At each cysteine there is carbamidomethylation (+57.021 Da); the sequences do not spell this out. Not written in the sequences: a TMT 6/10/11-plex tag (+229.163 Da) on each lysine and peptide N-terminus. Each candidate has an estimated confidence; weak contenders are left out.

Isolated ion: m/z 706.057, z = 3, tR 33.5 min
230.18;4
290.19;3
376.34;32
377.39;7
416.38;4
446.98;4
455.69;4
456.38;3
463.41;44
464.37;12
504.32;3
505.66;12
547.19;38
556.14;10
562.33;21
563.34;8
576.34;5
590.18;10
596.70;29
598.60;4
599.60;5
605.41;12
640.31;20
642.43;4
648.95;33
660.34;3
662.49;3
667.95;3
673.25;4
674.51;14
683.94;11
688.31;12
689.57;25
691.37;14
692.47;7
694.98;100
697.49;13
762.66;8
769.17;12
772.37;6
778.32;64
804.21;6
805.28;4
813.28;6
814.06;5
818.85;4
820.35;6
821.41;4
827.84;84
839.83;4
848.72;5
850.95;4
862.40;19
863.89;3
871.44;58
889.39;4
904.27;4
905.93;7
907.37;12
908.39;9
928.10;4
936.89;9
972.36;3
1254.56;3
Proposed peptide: LEHETAVTVSEEVSK
Confidence in the match: confident
Modified residues: only the fixed ones
Matched intensity: 59%
Backbone bonds with an ion: 9 of 14
Species: Homo sapiens
Precursor neutral mass: 2115.149 Da
Residues whose order the peaks leave open: L1-A6
Peaks accounted for: 376.34 (y1 +K), 463.41 (y2 +S), 562.33 (y3 +V), 691.37 (y4 +E), 820.35 (y5 +E), 907.37 (y6 +S), 455.69 (b6++), 505.66 (b7++ +V), 556.14 (b8++ +T), 605.41 (b9++ +V), 648.95 (b10++ +S), 778.32 (b12++ +EE), 827.84 (b13++ +V), 871.44 (b14++ +S), 889.39 (y6-H2O), 769.17 (b12-H2O++), 596.70 (b9-H2O++ or b9-NH3++), 640.31 (b10-H2O++ or b10-NH3++), 862.40 (b14-H2O++ or b14-NH3++), 377.39 (y1 iso1), 464.37 (y2 iso1), 563.34 (y3 iso1), 692.47 (y4 iso1), 908.39 (y6 iso1)

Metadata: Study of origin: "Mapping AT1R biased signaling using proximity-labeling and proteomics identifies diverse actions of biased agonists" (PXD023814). Origin (species): Homo sapiens. Experimental condition: material: cells (streptavidin-enriched proximity-labeled proteins); genotype: doxycycline-inducible AT1R-APEX overexpression; extract: biotin-streptavidin enrichment; method: TMT multiplexed labeling, Orbitrap. Cleaved with trypsin. Fragment ions were generated by CID. Fragment masses are of low resolution, good to about 0.5 m/z.